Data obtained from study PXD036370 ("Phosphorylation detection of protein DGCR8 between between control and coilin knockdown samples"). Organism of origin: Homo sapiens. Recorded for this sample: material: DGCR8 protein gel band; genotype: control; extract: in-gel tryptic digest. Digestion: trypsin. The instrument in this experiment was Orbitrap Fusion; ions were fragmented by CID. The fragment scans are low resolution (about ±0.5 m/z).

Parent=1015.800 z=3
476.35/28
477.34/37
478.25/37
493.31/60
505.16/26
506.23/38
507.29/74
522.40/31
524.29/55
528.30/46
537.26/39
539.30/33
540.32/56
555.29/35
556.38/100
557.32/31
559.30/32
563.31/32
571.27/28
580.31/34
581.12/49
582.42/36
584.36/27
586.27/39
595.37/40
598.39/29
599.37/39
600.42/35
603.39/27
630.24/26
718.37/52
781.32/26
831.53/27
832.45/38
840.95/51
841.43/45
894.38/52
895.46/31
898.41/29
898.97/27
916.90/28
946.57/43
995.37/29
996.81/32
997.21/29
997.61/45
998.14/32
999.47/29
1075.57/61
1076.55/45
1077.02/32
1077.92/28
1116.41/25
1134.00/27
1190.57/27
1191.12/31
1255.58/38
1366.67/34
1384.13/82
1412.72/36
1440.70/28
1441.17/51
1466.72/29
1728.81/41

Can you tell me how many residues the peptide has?
27 residues long.

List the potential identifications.
RVEYAVLDELEDFTDNLELDEEGAGGF
Confidence in the match: secure, 99%

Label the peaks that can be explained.
b_24++ at 1384.13; b_9 at 1075.57; y_9 at 894.38; b_6 at 718.37; b_14++ at 840.95; b_8 at 946.57; y_16 at 1728.81; y_6 at 537.26; b_21++ at 1255.58; y_9 13C at 895.46; y_14 at 1466.72; b_15++ at 898.41; b_26++ at 1440.70; b_7 at 831.53; b_20++ at 1190.57; y_8 at 781.32

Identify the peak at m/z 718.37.
The ion b_6 gives the peak at m/z 718.37; it corresponds to the first 6 residues (RVEYAV), charge 1+.

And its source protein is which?
Microprocessor complex subunit DGCR8 (DGCR8, Q8WYQ5), residues 193 to 219.

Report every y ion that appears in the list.
y6, y8, y9, y14 and y16.